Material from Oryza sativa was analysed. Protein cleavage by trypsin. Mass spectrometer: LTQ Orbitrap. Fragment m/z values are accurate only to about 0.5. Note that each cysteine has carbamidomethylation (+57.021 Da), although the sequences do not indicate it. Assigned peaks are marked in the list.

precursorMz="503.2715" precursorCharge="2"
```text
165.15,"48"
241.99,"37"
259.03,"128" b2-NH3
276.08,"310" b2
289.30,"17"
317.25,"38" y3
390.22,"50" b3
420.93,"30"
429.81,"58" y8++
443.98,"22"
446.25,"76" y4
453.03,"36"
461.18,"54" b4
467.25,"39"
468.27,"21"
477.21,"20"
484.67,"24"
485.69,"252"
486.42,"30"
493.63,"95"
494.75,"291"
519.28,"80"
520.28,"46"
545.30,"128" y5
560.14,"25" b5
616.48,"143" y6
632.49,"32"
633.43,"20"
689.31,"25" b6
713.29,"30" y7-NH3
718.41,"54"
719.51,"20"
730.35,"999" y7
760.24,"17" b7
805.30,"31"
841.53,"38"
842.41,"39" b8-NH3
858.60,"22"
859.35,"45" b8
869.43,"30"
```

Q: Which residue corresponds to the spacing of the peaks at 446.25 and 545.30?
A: A difference of 99.05 is observed; it matches valine (V), residue mass 99.07.

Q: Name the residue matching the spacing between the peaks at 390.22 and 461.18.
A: The distance between the peaks is 70.96, which fits the residue mass of alanine (A), 71.04.

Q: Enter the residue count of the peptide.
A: Residues: 9.

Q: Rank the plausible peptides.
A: FQNAVEAVK (confidence 99%)

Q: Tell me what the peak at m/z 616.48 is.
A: At m/z 616.48: y6, corresponding to the last 6 residues (AVEAVK), charge 1+.

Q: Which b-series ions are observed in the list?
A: b2, b3, b4, b5, b6, b7 and b8.

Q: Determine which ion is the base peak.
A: m/z 730.35: y7, the last 7 residues (NAVEAVK), charge 1+.